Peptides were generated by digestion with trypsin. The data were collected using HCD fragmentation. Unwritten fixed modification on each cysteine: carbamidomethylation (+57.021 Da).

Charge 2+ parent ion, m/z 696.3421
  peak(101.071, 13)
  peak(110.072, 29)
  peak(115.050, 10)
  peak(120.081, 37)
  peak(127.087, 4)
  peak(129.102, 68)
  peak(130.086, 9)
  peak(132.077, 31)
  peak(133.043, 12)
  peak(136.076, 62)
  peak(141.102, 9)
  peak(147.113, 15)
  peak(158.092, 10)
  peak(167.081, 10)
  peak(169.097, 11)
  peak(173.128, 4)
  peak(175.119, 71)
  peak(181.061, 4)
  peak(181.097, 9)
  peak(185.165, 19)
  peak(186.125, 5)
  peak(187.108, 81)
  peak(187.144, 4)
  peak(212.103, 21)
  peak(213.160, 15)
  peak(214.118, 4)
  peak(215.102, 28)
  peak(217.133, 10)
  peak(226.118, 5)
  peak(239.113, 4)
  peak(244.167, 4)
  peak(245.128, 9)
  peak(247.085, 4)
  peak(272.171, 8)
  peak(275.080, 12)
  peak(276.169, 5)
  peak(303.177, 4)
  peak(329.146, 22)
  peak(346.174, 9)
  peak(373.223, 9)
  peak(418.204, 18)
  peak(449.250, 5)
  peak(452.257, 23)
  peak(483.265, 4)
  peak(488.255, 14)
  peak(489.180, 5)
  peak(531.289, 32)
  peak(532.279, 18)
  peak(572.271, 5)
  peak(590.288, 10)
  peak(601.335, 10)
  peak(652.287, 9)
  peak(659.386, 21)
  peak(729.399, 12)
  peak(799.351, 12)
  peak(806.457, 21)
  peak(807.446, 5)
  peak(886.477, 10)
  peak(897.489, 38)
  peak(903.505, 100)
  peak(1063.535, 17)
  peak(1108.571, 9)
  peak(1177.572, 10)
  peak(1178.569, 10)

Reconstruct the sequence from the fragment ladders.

Taking the precursor at m/z 696.3421 with its charge of 2+, we get a neutral mass of 1390.670 Da.

The y ladder begins at 19.018 (water plus a proton) and is read from the C-terminus:
y1 175.119: +156.101 = R
y3 418.204: +243.085 = a gap (could be D + Q, or E + N, or G + W, in either order)
y4 531.289: +113.085 = L/I
y5 659.386: +128.097 = K
y6 806.457: +147.071 = F
y7 903.505: +97.048 = P
y8 1063.535: +160.030 = C(+57.02)
y9 1177.572: +114.037 = N
What remains between the final y ion and the whole peptide (MH+)? 214.10 = a gap (could be D + V, in either order)

b series from the N-terminal end, starting value H+ (1.007):
b2 215.102: +214.095 = a gap (could be D + V, in either order)
b3 329.146: +114.044 = N
b4 489.180: +160.034 = C(+57.02)

The steps fix [gap 214.095]NCPFKL[gap 243.085]R, where a mass stands for residues that they leave open. L is written for L/I.

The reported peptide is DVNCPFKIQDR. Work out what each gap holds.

- DV: calculated 214.095, observed 214.095
- QD: calculated 243.086, observed 243.085
Calculated mass 1390.666 Da; observed 1390.670 Da.

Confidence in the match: high, 99%
Annotation: Imm-Q (101.071), Imm-F (120.081), Imm-C(cam) (133.043), y(1)-NH3 (158.092), y(1) (175.119), int(VN-CO) (186.125), a(2) (187.108), int(VN) (214.118), b(2) (215.102), int(PF-CO) (217.133), int(PF) (245.128), int(NC-CO) (247.085), int(NC) (275.080), int(FK) (276.169), b(3) (329.146), int(PFK) (373.223), y(3) (418.204), y(7)++ (452.257), b(4) (489.180), y(4) (531.289), y(8)++ (532.279), y(5) (659.386), y(6) (806.457), y(7)-NH3 (886.477), y(7) (903.505), y(8) (1063.535), y(9) (1177.572), y(9) M+1 (1178.569)